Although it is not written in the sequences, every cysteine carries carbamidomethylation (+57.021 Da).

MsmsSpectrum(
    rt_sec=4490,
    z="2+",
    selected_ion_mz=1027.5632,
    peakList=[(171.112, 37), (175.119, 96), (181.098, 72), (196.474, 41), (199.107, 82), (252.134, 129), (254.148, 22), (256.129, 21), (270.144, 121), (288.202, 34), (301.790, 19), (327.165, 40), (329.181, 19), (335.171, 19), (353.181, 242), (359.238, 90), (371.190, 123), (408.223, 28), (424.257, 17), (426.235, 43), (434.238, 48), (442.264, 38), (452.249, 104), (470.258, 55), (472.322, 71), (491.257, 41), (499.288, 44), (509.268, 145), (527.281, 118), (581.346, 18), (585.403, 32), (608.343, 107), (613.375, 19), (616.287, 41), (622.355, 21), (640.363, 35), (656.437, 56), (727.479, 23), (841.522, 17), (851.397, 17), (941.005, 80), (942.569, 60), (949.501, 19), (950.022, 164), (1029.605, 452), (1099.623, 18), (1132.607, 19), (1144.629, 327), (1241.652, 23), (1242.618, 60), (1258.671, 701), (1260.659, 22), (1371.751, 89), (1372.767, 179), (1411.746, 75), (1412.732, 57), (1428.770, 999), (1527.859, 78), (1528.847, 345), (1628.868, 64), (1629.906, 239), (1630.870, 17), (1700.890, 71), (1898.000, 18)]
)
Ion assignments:
y1: 175.119
y2: 288.202
y3: 359.238
y4: 472.322
y5: 585.403
y6: 656.437
y7: 727.479
y8: 841.522
y9: 942.569
y10: 1029.605
y11: 1144.629
y12: 1258.671
y13: 1371.751
y14: 1428.770
y15: 1527.859
y16: 1628.868
y19: 1898.000
b3: 254.148
b5: 426.235
b6: 527.281
y12-NH3: 1241.652
y14-NH3: 1411.746
y19-NH3^2: 941.005
b5-H2O: 408.223
b6-H2O: 509.268
b7-H2O: 608.343
a6: 499.288
int GI: 171.112
int PT-H2O: 181.098
int PT: 199.107
int PTA-H2O: 252.134
int PTA: 270.144
int ATVG: 329.181
int PTAT: 371.190
int PTATV: 470.258
Suggested sequence: GVPTATVGINN[+0.9840]STNAALLAIR, probability 99%
PTMs: deamidation on N11; Monoisotopic mass: 2053.1168 Da; Backbone bonds with an ion: 18 of 20; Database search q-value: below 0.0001; Source protein: Phosphoribosylaminoimidazole carboxylase (SMACR_02914, A0A8S9A0F3); Residues: 564-584; Taxon: Sordaria macrospora; Neutral mass: 2053.112 Da

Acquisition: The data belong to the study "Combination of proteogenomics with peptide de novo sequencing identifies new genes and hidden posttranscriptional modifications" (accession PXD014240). The sample is from Sordaria macrospora. Conditions of this sample: strain: R19027 (wild type); genotype: wild type; genome: PRJNA391581; material: mycelium; time: 7 days; medium: BMM liquid medium; method: trypsin digestion, pH 8. Digest: trypsin.